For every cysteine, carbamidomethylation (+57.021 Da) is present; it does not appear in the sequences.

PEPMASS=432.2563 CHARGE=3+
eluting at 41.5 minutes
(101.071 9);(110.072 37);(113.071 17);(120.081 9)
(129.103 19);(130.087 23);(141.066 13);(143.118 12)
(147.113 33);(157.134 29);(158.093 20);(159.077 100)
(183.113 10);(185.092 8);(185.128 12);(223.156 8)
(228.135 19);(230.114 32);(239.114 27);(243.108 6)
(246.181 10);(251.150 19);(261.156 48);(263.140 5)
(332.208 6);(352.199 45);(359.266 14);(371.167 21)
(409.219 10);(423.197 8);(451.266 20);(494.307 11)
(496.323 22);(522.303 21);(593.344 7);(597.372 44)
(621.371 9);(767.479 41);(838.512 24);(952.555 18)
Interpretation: TGALNAGITHLVK, probability 0.99
Chemical formula: C57H99N17O17; Theoretical neutral mass: 1293.7405 Da; Precursor error: +5.1 ppm; Cleavages seen: 10 of 12; Protein match: C4-dicarboxylate anaerobic carrier (HMPREF9195_01153, A0AA87NS42); Measured neutral mass: 1293.747 Da
Ions assigned: imm(H) 110.072, y1-H2O 129.103, y1-NH3 130.087, b2-H2O 141.066, y1 147.113, internal-AL-CO 157.134, b2 159.077, internal-AL 185.128, internal-HL-CO 223.156, internal-LN 228.135, b3 230.114, internal-TH 239.114, internal-NAG 243.108, y2 246.181, internal-HL 251.150, internal-ITH 352.199, y3 359.266, internal-GITH 409.219, internal-THLV 451.266, y4 496.323, y5 597.372, y7 767.479, y8 838.512, y9 952.555

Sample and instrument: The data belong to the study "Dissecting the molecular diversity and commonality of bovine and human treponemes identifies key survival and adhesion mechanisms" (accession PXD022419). Recorded for this sample: material: cell pellet. Cleavage enzyme: trypsin. For these measurements the instrument was Q Exactive.